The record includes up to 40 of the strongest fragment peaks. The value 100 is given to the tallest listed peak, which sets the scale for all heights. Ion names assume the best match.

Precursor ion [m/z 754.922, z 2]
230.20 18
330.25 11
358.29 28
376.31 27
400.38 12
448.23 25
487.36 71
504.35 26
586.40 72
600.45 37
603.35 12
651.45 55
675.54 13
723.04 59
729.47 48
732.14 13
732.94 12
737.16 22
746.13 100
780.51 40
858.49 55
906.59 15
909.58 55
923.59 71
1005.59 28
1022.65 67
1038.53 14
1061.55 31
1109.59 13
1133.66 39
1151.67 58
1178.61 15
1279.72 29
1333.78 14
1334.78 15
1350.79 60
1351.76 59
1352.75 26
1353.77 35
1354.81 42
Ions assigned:
- y1 +K(tmt), 376.31
- y2 +Q, 504.35
- y3 +F, 651.45
- y4 +E, 780.51
- y5 +E, 909.58
- y6 +I, 1022.65
- y7 +E, 1151.67
- b1 +(tmt)-Q, 358.29
- b2 +E, 487.36
- b3 +I, 600.45
- b4 +E, 729.47
- b5 +E, 858.49
- b6 +F, 1005.59
- b7 +Q, 1133.66
- a1, 330.25
- p-H2O++, 746.13
ID: (tmt)-QEIEEFQK(tmt)
P(correct): 99%
Alternatives: none
Mods: a TMT 6/10/11-plex tag on the N-terminus and a TMT 6/10/11-plex tag on K8
Chemical formula: C62[13C]8H111N13[15N]2O21
Theoretical neutral mass: 1507.8288 Da
Share of listed intensity explained: 52%
Bonds covered: 7 of 7
Taxon: Homo sapiens
Residues the ladder does not order: none

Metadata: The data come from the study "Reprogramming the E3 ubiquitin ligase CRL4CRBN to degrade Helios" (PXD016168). The sample analysed here came from Homo sapiens. enzyme=trypsin. Setup: Orbitrap Fusion Lumos, CID. Fragment masses are of low resolution, good to about 0.5 m/z.